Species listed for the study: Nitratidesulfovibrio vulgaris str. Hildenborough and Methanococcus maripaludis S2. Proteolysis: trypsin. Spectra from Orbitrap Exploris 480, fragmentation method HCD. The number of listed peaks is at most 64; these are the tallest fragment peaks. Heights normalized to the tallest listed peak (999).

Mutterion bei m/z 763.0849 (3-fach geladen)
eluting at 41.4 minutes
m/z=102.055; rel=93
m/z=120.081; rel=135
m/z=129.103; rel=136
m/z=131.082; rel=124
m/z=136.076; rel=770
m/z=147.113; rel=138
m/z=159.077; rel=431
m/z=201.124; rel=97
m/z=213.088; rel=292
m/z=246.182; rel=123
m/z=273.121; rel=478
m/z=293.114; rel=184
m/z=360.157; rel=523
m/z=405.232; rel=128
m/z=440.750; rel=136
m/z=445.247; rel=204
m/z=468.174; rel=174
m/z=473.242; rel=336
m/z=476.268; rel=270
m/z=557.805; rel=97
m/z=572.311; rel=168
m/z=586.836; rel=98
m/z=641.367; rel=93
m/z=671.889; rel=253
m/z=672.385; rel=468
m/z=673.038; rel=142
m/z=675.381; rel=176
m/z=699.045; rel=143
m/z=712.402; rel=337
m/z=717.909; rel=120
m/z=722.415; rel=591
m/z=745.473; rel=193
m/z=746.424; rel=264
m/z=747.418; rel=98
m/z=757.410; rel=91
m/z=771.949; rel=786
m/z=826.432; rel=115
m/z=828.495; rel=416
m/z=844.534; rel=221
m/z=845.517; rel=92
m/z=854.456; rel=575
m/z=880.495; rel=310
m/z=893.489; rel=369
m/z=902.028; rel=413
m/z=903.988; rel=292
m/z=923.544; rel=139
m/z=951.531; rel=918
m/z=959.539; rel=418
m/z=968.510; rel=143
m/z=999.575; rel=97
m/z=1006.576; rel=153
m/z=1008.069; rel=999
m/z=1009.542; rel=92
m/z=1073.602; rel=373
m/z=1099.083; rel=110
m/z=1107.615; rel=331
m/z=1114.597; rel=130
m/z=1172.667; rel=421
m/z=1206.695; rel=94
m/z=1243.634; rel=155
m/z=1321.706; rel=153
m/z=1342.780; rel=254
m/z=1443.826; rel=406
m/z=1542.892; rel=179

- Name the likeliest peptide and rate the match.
  TGNPDFIVTGIVNDVTLREVK 0.99

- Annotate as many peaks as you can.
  {"immonium E": 102.055, "immonium F": 120.081, "y1-18": 129.103, "a2": 131.082, "y1": 147.113, "b2": 159.077, "int(VT)": 201.124, "int(PD)": 213.088, "y2": 246.182, "b3": 273.121, "int(PDF)": 360.157, "b5-17": 468.174, "int(PDFI)": 473.242, "int(PDFIV)": 572.311, "y10^2": 586.836, "y12^2": 671.889, "y18^3": 672.385, "y13^2": 722.415, "parent-17^3": 757.410, "y14^2": 771.949, "y15^2": 828.495, "y7": 844.534, "y16^2": 902.028, "y18^2": 1008.069, "y9": 1073.602, "y10": 1172.667, "y12": 1342.780, "y13": 1443.826, "y14": 1542.892}